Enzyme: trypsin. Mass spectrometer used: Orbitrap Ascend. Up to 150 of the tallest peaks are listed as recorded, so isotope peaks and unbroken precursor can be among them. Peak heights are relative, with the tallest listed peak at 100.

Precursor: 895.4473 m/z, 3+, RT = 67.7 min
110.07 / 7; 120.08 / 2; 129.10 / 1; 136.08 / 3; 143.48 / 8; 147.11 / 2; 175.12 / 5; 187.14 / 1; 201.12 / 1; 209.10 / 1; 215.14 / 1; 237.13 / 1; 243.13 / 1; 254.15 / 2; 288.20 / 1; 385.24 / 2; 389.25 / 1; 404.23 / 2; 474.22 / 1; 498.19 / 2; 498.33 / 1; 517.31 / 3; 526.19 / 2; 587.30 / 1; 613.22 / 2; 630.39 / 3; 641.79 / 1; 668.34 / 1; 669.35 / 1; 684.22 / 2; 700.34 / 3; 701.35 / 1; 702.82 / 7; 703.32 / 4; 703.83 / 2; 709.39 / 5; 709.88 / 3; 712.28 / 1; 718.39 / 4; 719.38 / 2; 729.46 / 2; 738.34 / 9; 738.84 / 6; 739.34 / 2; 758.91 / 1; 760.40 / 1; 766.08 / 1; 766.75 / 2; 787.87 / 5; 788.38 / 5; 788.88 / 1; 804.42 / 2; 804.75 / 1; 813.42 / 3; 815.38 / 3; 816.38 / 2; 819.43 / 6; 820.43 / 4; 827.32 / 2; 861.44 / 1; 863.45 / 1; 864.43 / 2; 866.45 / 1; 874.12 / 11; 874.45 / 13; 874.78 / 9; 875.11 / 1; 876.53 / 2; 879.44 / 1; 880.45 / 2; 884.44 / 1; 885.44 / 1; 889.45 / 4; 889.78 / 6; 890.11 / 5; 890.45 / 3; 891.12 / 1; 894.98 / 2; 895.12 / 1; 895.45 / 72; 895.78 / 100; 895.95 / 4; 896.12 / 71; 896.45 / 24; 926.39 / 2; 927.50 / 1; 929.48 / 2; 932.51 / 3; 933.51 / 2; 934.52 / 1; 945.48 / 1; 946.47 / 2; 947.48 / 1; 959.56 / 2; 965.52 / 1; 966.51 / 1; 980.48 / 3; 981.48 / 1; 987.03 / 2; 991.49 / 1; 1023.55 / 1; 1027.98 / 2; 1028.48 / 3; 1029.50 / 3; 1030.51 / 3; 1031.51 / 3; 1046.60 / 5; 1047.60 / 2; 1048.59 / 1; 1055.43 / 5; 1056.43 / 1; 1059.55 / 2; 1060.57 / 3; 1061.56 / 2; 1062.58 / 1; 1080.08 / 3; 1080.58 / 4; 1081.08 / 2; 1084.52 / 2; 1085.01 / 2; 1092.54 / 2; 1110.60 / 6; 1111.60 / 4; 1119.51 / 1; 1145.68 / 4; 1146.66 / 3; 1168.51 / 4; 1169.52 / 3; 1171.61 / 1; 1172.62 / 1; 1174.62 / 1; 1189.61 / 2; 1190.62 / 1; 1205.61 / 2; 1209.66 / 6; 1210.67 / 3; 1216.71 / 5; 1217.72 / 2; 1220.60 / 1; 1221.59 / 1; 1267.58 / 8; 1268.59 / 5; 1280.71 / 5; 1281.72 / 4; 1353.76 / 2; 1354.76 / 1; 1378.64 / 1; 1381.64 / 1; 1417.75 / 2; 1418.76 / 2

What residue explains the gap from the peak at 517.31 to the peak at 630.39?
The residue mass of leucine or isoleucine (L/I) is 113.08, which matches the gap of 113.08.

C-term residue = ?
Arginine, R.

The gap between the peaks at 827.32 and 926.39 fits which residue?
The residue matching the gap of 99.07 is valine (V), residue mass 99.07.

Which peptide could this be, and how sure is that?
SGEDHSVDVELVHAVSM[Oxidation]FVILTQR
ID confidence: 0.99

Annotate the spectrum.
110.07 imm(H), 120.08 imm(F), 175.12 y1+, 187.14 int. LT-CO, 209.10 int. HA, 215.14 int. LT, 237.13 int. VH, 243.13 int. EL, 404.23 y3+, 498.19 a5+, 517.31 y4+, 526.19 b5+, 613.22 b6+, 630.39 y5+, 702.82 b13++, 703.32 b13++ iso1, 703.83 b13++ iso2, 709.39 y12++, 709.88 y12++ iso1, 712.28 b7+, 729.46 y6+, 738.34 b14++, 738.84 b14++ iso1, 739.34 b14++ iso2, 758.91 y13++, 787.87 b15++, 788.38 b15++ iso1, 788.88 b15++ iso2, 804.42 y21+++, 804.75 y21+++ iso1, 827.32 b8+, 874.12 prec-CH4SO+++, 874.45 prec-CH4SO+++ iso1, 874.78 prec-CH4SO+++ iso2, 875.11 prec-CH4SO+++ iso3, 876.53 y7+, 889.45 prec-H2O+++, 889.78 prec-H2O+++ iso1, 890.11 prec-H2O+++ iso2, 890.45 prec-H2O+++ iso3, 895.45 prec+++, 895.78 prec+++ iso1, 896.12 prec+++ iso2, 896.45 prec+++ iso3, 926.39 b9+, 959.56 y8-CH4SO+, 987.03 y17++, 1027.98 b19++, 1028.48 b19++ iso1, 1046.60 y9-CH4SO+, 1047.60 y9-CH4SO+ iso1, 1055.43 b10+, 1056.43 b10+ iso1, 1080.08 y19++, 1080.58 y19++ iso1, 1081.08 y19++ iso2, 1084.52 b20++, 1110.60 y9+, 1111.60 y9+ iso1, 1168.51 b11+, 1169.52 b11+ iso1, 1209.66 y10+, 1210.67 y10+ iso1, 1216.71 y11-CH4SO+, 1217.72 y11-CH4SO+ iso1, 1267.58 b12+, 1268.59 b12+ iso1, 1280.71 y11+, 1281.72 y11+ iso1, 1353.76 y12-CH4SO+, 1354.76 y12-CH4SO+ iso1, 1417.75 y12+, 1418.76 y12+ iso1